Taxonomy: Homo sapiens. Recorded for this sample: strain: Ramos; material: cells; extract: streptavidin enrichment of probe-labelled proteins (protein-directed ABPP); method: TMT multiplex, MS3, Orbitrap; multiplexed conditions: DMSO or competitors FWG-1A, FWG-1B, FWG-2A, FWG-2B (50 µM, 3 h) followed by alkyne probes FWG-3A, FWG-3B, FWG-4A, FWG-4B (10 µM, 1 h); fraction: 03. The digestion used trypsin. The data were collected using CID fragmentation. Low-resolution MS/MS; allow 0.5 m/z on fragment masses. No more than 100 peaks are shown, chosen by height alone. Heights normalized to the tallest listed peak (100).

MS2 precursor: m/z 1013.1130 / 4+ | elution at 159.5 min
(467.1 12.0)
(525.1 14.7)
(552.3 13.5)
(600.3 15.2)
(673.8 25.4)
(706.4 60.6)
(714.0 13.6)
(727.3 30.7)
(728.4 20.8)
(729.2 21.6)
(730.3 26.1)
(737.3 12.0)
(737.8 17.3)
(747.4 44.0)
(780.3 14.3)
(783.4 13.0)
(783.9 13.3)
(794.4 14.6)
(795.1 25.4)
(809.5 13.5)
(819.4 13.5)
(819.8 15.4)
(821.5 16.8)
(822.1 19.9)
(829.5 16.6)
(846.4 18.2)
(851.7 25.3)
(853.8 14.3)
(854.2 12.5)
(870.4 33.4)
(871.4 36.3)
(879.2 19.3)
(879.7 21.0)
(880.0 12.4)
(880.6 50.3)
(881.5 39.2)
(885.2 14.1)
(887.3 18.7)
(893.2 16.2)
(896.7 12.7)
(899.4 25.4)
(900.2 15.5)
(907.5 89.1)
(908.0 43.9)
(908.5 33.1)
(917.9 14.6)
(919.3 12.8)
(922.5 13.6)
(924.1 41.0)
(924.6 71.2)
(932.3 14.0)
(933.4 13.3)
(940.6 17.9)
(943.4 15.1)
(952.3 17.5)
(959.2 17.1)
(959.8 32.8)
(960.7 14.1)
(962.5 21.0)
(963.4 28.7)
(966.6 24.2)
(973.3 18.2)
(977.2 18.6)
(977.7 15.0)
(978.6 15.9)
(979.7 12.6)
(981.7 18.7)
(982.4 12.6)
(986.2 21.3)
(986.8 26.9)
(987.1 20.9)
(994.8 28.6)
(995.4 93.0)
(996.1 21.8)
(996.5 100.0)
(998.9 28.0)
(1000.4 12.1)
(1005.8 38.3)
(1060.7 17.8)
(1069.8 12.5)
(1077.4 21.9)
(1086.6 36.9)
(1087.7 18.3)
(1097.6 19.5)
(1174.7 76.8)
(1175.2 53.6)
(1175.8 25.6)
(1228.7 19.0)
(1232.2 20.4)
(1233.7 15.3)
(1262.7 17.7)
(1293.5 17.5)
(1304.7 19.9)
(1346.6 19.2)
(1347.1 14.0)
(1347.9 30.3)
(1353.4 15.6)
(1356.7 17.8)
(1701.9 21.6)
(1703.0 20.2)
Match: (tmtpro)-IM(ox)LTTPQQIQLNPLQPVPVVK(tmtpro)PAVLPGTK(tmtpro) (secure)
PTMs: a TMTpro tag on the N-terminus, oxidation on M2, a TMTpro tag on K21 and a TMTpro tag on K29 | Molecular formula: C168[13C]21H321N39[15N]6O48S | Cleavages seen: 11 of 28 | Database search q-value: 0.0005 | Measured neutral mass: 4048.423 Da | Order taken from the database: I1-T5, Q10-N12, P13-Q15, P16-V17, P18-K21, P22-V24, P26-G27, T28-K29
Interpreted peaks: 907.5 -> y12++ | 1174.7 -> y17++ | 706.4 -> y4+ | 880.6 -> b5+ | 1005.8 -> y14++ | 1086.6 -> y8+ | 1701.9 -> b12+ | 1703.0 -> b12+ isotope | 1346.6 -> b9+ | 1087.7 -> y8+ isotope | 1233.7 -> b8+ | 977.7 -> b6+ | 819.4 -> y5+ | 552.3 -> y2+